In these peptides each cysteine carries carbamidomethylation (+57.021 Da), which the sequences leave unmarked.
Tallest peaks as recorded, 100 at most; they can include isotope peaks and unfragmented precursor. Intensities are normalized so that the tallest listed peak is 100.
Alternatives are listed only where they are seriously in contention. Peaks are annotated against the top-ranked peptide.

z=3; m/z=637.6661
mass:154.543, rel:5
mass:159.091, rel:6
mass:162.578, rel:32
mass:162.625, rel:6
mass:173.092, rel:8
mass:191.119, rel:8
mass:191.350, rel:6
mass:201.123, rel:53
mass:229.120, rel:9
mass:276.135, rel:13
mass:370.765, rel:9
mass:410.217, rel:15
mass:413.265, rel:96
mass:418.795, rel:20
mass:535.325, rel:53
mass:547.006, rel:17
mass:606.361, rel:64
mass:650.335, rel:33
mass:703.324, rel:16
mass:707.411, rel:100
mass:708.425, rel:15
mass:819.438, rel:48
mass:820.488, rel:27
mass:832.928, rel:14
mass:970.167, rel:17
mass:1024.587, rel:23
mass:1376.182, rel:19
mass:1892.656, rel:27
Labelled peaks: y4 535.325, y5 +A 606.361, y6 +T 707.411, y7 +L 820.488, y9 +GF 1024.587, b2 +DI 229.120, b5 +KWC 703.324, y14-H2O^2+ 832.928, a2 201.123, internal TA 173.092, internal FQ 276.135, imm W 159.091
Candidate sequences:
1) DIKWCPSGFLTAFQLK | 0.90
Chemical formula: C90H135N21O23S
Matched intensity: 51%
Bond coverage: 7 of 15
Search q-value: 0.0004
Protein match: Vitelline membrane outer layer protein 1-like (LOC113060436, A0A6P6LNU0)

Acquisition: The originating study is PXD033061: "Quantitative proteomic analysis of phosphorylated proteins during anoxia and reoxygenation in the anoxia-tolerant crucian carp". Species sampled: Carassius carassius. The study asks how protein phosphorylation in the brain and liver of the anoxia-tolerant crucian carp changes during anoxia and reoxygenation. Fish were kept 5 days in normoxia, 5 days in anoxia, or 5 days in anoxia followed by 1 day of reoxygenation, and phosphopeptides were quantified label-free. This deposit holds only brain runs. Conditions of this sample: material: brain; extract: phosphopeptides (TiO2 enrichment). Cleavage enzyme: trypsin. Run on Q Exactive.